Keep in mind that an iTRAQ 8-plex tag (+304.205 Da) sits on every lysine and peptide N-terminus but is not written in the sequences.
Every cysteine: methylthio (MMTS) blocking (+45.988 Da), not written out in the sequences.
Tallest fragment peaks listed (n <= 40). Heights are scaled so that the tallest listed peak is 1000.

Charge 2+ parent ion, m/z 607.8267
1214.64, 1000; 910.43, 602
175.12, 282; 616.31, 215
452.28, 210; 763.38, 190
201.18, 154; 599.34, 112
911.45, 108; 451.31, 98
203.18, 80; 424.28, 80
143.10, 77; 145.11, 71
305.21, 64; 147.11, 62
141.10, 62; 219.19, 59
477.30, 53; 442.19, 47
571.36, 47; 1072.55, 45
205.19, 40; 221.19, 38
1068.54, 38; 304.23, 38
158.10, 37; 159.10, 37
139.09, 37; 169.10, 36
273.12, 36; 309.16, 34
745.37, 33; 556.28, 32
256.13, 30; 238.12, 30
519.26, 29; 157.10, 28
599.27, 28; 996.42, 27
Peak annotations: 175.12 (y1 +R), 519.26 (y5), 616.31 (y6 +P), 763.38 (y7 +F), 452.28 (b1 +F), 599.34 (b2 +F), 158.10 (y1-17), 273.12 (y2-17), 599.27 (y6-17), 745.37 (y7-18), 424.28 (a1), 571.36 (a2), 1214.64 (prec), 238.12 (internal PAS-18), 256.13 (internal PAS), 442.19 (internal PASAD), 305.21 (intact tag)
Assignment: FFPASADR - 99%
Modifications: only the fixed ones
Theoretical neutral mass: 1213.6398 Da
Precursor error: -0.8 ppm
Share of listed intensity explained: 57%
Organism: Homo sapiens
Stretches of unproven order: A4-D7

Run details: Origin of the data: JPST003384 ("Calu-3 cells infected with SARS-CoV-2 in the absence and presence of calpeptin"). The analysed material came from Homo sapiens. Digested with trypsin. Mass spectrometer: TripleTOF 5600.